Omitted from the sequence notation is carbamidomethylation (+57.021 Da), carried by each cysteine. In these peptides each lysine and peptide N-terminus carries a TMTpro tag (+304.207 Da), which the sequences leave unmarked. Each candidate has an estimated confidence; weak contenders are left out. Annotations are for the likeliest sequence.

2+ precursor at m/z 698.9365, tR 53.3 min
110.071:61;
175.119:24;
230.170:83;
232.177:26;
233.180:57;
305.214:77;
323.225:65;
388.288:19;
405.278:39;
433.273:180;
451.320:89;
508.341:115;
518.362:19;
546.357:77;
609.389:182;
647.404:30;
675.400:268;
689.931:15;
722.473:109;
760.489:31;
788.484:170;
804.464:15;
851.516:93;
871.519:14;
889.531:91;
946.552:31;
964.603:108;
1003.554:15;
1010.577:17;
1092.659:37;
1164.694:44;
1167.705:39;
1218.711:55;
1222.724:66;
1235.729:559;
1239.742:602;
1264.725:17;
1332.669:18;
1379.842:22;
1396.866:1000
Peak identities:
451.32  y1
508.34  y2
609.39  y3
722.47  y4
851.52  y5
964.60  y6
433.27  b1
546.36  b2
675.40  b3
788.48  b4
889.53  b5
946.55  b6
871.52  b5-H2O
405.28  a1
518.36  a2
647.40  a3
760.49  a4
689.93  p-H2O^2
1396.87  p
305.21  intact tag
Interpretation: QLEITGK, 0.99
Modifications: only the fixed ones
Formula: C50[13C]14H111N11[15N]4O18
Calculated monoisotopic mass: 1395.8583 Da
Cleavages seen: 6 of 6
Residues whose order the peaks leave open: none

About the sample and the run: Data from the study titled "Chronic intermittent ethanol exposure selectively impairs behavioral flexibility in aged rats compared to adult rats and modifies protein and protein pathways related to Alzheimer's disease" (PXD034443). Sample source (organism): Rattus norvegicus. Sample details: material: hippocampus; time: aged (70 weeks old at start); tmt mix: ethanol gavage and water gavage rats; fraction: 6. Peptides were produced with trypsin as the protease. These spectra were measured on Q Exactive HF.